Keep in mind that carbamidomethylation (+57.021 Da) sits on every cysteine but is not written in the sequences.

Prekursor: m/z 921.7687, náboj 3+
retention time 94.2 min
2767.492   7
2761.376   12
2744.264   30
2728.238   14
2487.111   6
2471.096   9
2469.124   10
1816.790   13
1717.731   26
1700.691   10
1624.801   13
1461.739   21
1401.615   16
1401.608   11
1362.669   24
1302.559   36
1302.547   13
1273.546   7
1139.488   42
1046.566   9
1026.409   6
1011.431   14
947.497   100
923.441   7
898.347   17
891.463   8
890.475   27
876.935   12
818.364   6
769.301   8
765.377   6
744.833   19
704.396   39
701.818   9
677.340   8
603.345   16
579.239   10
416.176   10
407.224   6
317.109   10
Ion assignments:
603.345  y6
704.396  y7
890.475  y8
947.497  y9
1046.566  y10
1362.669  y13
1461.739  y14
1624.801  y15
876.935  y16(2+)
2487.111  y22
769.301  b6
898.347  b7
1011.431  b8
1139.488  b9
1302.547  b10
1401.615  b11
1717.731  b14
1816.790  b15
2469.124  y22-18
1700.691  b14-17
317.109  internal SND
416.176  internal VSND
Candidate: YIDFDDELQYVSNDVGWTNLGATK [0.99]
Molecular formula: C124H179N29O43
Precursor error: +4.7 ppm
Bonds covered: 12 of 23
Observed mass: 2762.284 Da
Specificity: one end was not made by the enzyme
Stretches of unproven order: Y1-I2, D3-D6, S12-D14, N19-K24

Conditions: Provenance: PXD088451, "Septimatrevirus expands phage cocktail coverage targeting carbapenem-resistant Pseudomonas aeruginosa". Proteins were proteolysed with trypsin. MS/MS acquired on timsTOF HT.